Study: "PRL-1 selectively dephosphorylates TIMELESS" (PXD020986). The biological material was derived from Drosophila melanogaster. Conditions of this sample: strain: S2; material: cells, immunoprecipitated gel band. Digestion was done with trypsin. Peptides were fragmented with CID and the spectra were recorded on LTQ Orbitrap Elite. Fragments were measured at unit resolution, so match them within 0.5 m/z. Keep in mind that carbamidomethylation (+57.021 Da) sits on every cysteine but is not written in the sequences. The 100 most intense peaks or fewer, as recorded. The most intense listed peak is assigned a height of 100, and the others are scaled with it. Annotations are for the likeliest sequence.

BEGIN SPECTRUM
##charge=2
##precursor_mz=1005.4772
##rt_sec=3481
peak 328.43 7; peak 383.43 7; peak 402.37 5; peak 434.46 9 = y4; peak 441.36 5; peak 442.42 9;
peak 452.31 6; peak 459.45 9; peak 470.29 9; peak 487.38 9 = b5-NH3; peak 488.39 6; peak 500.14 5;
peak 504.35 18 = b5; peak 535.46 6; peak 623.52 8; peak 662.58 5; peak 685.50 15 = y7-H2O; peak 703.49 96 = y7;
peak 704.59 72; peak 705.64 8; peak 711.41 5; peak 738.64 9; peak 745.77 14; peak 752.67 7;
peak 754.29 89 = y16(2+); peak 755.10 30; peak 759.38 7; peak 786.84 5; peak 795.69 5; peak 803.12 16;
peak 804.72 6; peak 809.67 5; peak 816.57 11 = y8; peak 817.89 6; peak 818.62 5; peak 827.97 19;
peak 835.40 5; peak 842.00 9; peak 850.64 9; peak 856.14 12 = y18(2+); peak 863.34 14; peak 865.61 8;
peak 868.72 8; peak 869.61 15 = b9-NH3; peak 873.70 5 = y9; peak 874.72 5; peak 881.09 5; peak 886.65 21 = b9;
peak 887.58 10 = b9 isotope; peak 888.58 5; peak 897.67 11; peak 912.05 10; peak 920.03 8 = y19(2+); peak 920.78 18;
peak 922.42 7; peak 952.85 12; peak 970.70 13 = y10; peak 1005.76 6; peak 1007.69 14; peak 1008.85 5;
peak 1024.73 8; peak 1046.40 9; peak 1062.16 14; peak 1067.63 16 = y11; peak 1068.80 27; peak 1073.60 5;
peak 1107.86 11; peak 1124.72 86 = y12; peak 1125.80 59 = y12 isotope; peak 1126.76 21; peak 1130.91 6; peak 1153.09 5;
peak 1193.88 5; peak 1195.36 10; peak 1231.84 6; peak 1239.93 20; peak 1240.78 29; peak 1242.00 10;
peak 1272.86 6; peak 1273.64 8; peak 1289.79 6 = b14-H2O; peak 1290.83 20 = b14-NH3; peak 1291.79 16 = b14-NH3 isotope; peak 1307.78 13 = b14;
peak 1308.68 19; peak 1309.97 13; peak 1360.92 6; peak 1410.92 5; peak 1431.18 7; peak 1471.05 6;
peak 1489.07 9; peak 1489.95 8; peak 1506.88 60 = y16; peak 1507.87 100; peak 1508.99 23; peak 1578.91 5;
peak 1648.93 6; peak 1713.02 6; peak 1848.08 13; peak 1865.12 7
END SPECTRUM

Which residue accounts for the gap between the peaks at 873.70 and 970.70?
Spacing 97.00 -> proline (P), residue mass 97.05.

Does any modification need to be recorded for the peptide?
No modification to report.

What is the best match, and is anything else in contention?
GNQGFPGLDGPPGLPGDASEK [very high]

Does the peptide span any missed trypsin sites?
No missed sites.

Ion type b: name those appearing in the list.
b5, b9 and b14.

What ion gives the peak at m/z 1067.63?
m/z 1067.63 is y11: the last 11 residues (PPGLPGDASEK), charge 1+.

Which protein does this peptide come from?
Collagen alpha-1(IV) chain (Col4a1, P08120), residues 1043 to 1063 (shared; other genes: 1).